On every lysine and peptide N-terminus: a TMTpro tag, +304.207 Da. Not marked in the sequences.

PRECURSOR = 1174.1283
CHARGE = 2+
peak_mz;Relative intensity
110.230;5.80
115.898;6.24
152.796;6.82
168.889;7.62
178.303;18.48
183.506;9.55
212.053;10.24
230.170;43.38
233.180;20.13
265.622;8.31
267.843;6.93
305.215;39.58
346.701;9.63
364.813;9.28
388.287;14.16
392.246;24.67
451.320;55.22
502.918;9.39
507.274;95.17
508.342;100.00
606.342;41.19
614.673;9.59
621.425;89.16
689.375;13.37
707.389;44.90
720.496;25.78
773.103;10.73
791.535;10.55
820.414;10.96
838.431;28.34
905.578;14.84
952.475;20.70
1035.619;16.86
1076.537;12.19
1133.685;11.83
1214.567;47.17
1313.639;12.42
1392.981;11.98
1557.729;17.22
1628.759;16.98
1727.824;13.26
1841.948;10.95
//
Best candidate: SDVTMNFDVENAVLGK [secure, 99%]
Modifications: only the fixed ones; Elemental formula: C90[13C]14H169N21[15N]4O33S; Measured neutral mass: 2346.242 Da; Order not fixed by the main ion series: F7-D8
Matched peaks:
451.320  y1
508.342  y2
621.425  y3
720.496  y4
791.535  y5
905.578  y6
1133.685  y8
392.246  b1
507.274  b2
606.342  b3
707.389  b4
838.431  b5
952.475  b6
1214.567  b8
1313.639  b9
689.375  b4-H2O
820.414  b5-H2O
305.215  tag ion

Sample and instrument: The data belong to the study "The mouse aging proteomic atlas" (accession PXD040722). Source organism: Mus musculus. The proteins were cleaved with trypsin. Spectra from Orbitrap Fusion Lumos.